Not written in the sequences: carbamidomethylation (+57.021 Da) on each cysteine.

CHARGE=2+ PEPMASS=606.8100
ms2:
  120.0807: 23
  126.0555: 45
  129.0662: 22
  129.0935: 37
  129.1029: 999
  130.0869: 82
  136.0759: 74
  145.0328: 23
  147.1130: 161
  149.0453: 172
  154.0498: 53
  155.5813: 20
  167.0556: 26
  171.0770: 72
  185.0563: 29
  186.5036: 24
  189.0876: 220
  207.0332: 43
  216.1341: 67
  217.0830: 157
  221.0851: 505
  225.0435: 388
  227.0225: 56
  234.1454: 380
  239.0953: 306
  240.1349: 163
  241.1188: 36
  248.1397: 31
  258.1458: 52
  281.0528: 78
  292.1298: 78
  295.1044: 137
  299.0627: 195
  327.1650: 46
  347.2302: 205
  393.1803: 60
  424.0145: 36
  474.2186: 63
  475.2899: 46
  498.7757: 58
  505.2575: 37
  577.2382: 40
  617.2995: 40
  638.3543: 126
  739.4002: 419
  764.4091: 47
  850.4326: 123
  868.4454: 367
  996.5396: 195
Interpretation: SEKETYQLSK [high]
Modified residues: none; Monoisotopic mass: 1211.6034 Da; Matched intensity: 62%; Bonds covered: 8 of 9; Protein match: WD repeat and coiled-coil-containing protein (WDCP, Q9H6R7); Location: 550-559; Residues the ladder does not order: S1-E2
Peaks accounted for: {"y1-H2O": 129.1029, "y1-NH3": 130.0869, "Imm-Y": 136.0759, "y1": 147.1130, "a2": 189.0876, "y2-H2O": 216.1341, "b2": 217.0830, "y2": 234.1454, "internal EK-H2O": 240.1349, "internal EK": 258.1458, "internal YQ": 292.1298, "b3-H2O": 327.1650, "y3": 347.2302, "internal TYQ": 393.1803, "b4": 474.2186, "y4": 475.2899, "y8 2+": 498.7757, "y5": 638.3543, "y6": 739.4002, "y7-H2O": 850.4326, "y7": 868.4454, "y8": 996.5396}

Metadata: Species sampled: Homo sapiens. Fragmented using HCD.